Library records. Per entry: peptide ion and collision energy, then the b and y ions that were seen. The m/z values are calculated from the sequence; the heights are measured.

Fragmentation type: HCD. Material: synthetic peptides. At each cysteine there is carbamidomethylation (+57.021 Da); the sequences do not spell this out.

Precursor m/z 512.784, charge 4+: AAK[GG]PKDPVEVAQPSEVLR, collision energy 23
143.0815:3.0 b2+
288.2030:7.0 y2+
350.7030:75.0 y6++
350.8575:1.0 b9+++
363.2007:3.0 b6++
383.8803:3.0 b10+++
385.2194:21.0 b3+
387.2714:16.0 y3+
407.5593:8.0 b11+++
411.7271:1.0 b7++
414.7323:1.0 y7++
450.2509:6.0 y8++
461.2613:9.0 b8++
511.6071:5.0 b14+++
516.3140:39.0 y4+
525.7825:30.0 b9++
555.3053:5.0 y15+++
575.3168:62.0 b10++
603.3461:21.0 y5+
610.8353:72.0 b11++
662.3670:2.0 y12++
674.8646:47.0 b12++
700.3988:100.0 y6+
725.3940:5.0 b6+
766.9070:1.0 b14++
828.4574:3.0 y7+
921.5153:3.0 b8+
1050.5579:4.0 b9+
1149.6262:1.0 b10+
1220.6633:2.0 b11+

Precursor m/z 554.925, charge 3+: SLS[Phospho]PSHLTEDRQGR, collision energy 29
175.1190:2.0 y1+
201.1234:11.0 b2+
258.6537:6.0 y4++
316.1672:17.0 y5++
360.1990:2.0 y3+
368.1217:6.0 b3+
431.2123:5.0 y7++
487.7543:7.0 y8++
556.2838:29.0 y9++
599.7998:14.0 y10++
648.3262:100.0 y11++
731.8254:12.0 y12++

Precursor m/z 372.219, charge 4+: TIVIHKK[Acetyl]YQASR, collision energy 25
175.1190:6.0 y1+
215.1390:9.0 b2+
262.1510:6.0 y2+
333.1881:22.0 y3+
353.8613:36.0 y8+++
391.5560:31.0 y9+++
424.5788:88.0 y10+++
461.2467:11.0 y4+
461.7589:24.0 y7++
462.2735:49.0 y11+++
530.2883:100.0 y8++
586.8304:52.0 y9++
624.3100:7.0 y5+
636.3646:16.0 y10++
656.3746:2.0 b11++
794.4155:10.0 y6+
922.5105:9.0 y7+

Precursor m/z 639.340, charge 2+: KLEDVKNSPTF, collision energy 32
166.0863:18.7 y1+
242.1863:28.1 b2+
267.1339:34.4 y2+
357.2133:6.2 b6++
364.1867:100.0 y3+
371.2289:25.0 b3+
451.2187:31.2 y4+
457.7507:9.4 b8++
486.2558:31.2 b4+
506.2771:9.4 b9++
556.8010:28.1 b10++
565.2617:6.2 y5+
585.3243:50.0 b5+
693.3566:56.3 y6+
713.4192:18.7 b6+
792.4250:50.0 y7+
827.4622:12.5 b7+
907.4520:31.2 y8+
914.4942:65.6 b8+
1036.4945:78.1 y9+
1149.5786:40.6 y10+

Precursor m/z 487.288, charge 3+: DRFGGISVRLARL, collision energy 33
132.1019:23.8 y1+
272.1353:19.1 b2+
359.2401:19.1 y3+
364.2505:4.8 y6++
367.1850:9.5 b7++
407.7665:4.8 y7++
472.3242:28.6 y4+
492.8193:9.5 y9++
494.7698:23.8 b9++
521.3300:66.7 y10++
533.2466:42.9 b5+
586.8304:14.3 b11++
594.8642:100.0 y11++
646.3307:23.8 b6+
733.3628:14.3 b7+

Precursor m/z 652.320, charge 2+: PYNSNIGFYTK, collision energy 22
147.1128:8.0 y1+
248.1605:13.0 y2+
261.1234:49.0 b2+
375.1663:19.0 b3+
411.2238:15.0 y3+
462.1983:7.0 b4+
558.2922:4.0 y4+
576.2413:7.0 b5+
603.7931:6.0 y10++
615.3137:37.0 y5+
689.3253:14.0 b6+
728.3978:13.0 y6+
842.4407:13.0 y7+
893.4152:4.0 b8+
929.4727:28.0 y8+
1043.5156:100.0 y9+
1056.4785:5.0 b9+
1157.5262:4.0 b10+
1206.5790:31.0 y10+